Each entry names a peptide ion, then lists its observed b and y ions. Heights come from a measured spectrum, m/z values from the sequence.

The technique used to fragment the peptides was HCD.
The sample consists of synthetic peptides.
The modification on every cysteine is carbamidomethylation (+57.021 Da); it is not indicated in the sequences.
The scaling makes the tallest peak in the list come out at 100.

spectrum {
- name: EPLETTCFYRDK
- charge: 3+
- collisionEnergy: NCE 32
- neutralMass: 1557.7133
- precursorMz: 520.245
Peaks
545.7529 [100] "y8^2"
610.2742 [76] "y9^2"
666.8163 [56] "y10^2"
495.2291 [52] "y7^2"
728.3726 [50] "y5"
888.4033 [46] "y6"
581.3042 [37] "y4"
444.7053 [34] "y6^2"
649.2977 [28] "b10^2"
989.4509 [21] "y7"
1090.4987 [18] "y8"
147.1128 [16] "y1"
418.2408 [12] "y3"
262.1397 [7] "y2"
364.6899 [5] "y5^2"
340.1867 [3] "b3"
715.3427 [3] "y11^2"
227.1026 [2] "b2"
1219.5413 [2] "y9"
291.1557 [2] "y4^2"
}

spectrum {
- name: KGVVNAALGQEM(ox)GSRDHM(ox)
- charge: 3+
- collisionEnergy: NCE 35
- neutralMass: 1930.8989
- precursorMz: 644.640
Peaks
640.3777 [100] "b7"
166.0532 [93] "y1"
285.1921 [53] "b3"
569.3406 [52] "b6"
384.2605 [50] "b4"
718.2937 [48] "y6"
753.4617 [43] "b8"
303.1122 [29] "y2"
186.1237 [26] "b2"
498.3035 [23] "b5"
810.4832 [23] "b9"
320.6925 [21] "b7^2"
590.2295 [16] "y10^2"
433.1682 [14] "y7^2"
938.5418 [13] "b10"
865.3291 [13] "y7"
774.8301 [12] "y14^2"
646.7715 [12] "y11^2"
377.2345 [11] "b8^2"
994.3717 [11] "y8"
815.4043 [11] "b16^2"
682.2901 [10] "y12^2"
359.6505 [10] "y6^2"
497.6895 [9] "y8^2"
405.7452 [9] "b9^2"
1179.4518 [8] "y10"
824.3643 [7] "y15^2"
574.2402 [7] "y4"
534.2958 [7] "b11^2"
661.2722 [7] "y5"
418.1391 [6] "y3"
717.8087 [6] "y13^2"
883.9338 [6] "b17^2"
1067.5844 [6] "b11"
902.4092 [5] "y17^2"
561.7188 [4] "y9^2"
469.7745 [3] "b10^2"
249.6554 [3] "b5^2"
331.1398 [3] "y5^2"
1292.5358 [2] "y11"
287.6237 [2] "y4^2"
}

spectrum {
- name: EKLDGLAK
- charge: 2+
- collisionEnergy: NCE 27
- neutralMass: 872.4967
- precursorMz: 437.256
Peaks
616.3665 [100] "y6"
147.1128 [64] "y1"
503.2824 [36] "y5"
388.2554 [26] "y4"
218.1499 [25] "y2"
372.7343 [19] "y7^2"
727.3985 [12] "b7"
258.1448 [12] "b2"
371.2289 [10] "b3"
486.2558 [3] "b4"
331.2340 [3] "y3"
}

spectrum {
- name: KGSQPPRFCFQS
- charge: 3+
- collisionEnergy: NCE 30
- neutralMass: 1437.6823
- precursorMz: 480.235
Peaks
529.7637 [100] "b9^2"
603.2979 [64] "b10^2"
667.3271 [33] "b11^2"
106.0499 [28] "y1"
449.7483 [9] "b8^2"
401.2143 [7] "b4"
234.1084 [3] "y2"
186.1237 [2] "b2"
376.2141 [2] "b7^2"
}

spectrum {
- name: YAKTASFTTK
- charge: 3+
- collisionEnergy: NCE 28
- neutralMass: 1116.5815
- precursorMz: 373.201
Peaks
349.2082 [100] "y3"
755.3934 [98] "y7"
477.7664 [63] "y9^2"
496.2766 [60] "y4"
147.1128 [57] "y1"
583.3086 [48] "y5"
248.1605 [45] "y2"
442.2478 [37] "y8^2"
654.3457 [28] "y6"
235.1077 [20] "b2"
622.3195 [20] "b6"
248.6419 [19] "y4^2"
535.2875 [16] "b5"
464.2504 [12] "b4"
292.1579 [9] "y5^2"
}

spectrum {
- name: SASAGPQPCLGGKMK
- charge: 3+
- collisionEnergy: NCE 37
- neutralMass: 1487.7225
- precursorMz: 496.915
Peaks
890.4587 [100] "y8"
159.0764 [37] "b2"
520.2912 [29] "y5"
633.3752 [20] "y6"
147.1128 [15] "y1"
793.4059 [15] "y7"
445.7330 [13] "y8^2"
278.1533 [12] "y2"
246.1084 [8] "b3"
463.2697 [8] "y4"
558.2886 [6] "y10^2"
586.7994 [5] "y11^2"
406.2483 [3] "y3"
665.8339 [2] "y13^2"
1172.5914 [2] "y11"
260.6492 [1] "y5^2"
}

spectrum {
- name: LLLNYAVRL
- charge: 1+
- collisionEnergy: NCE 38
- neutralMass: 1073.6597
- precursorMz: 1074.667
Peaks
961.5829 [100] "y8"
227.1754 [38] "b2"
340.2595 [11] "b3"
288.2030 [9] "y2"
458.3085 [7] "y4"
454.3024 [7] "b4"
617.3657 [6] "b5"
}

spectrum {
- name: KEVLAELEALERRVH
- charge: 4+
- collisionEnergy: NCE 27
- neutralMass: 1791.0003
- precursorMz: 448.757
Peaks
505.2805 [100] "y8^2"
561.8226 [83] "y9^2"
440.7592 [40] "y7^2"
626.3439 [40] "y10^2"
470.2973 [31] "b4"
670.3770 [28] "b6"
541.3344 [28] "b5"
357.2133 [17] "b3"
661.8624 [16] "y11^2"
374.8841 [11] "y9^3"
405.2407 [5] "y6^2"
258.1448 [5] "b2"
783.4611 [4] "b7"
548.8160 [3] "b10^2"
284.1773 [3] "y4^2"
441.5774 [2] "y11^3"
271.1708 [1] "b5^2"
156.0768 [1] "y1"
335.6921 [1] "b6^2"
348.6986 [1] "y5^2"
718.4044 [1] "y12^2"
567.3474 [1] "y4"
411.2463 [1] "y3"
294.1752 [1] "y7^3"
392.2342 [1] "b7^2"
337.1894 [1] "y8^3"
417.8983 [1] "y10^3"
912.5037 [1] "b8"
189.7873 [1] "y4^3"
255.1452 [1] "y2"
}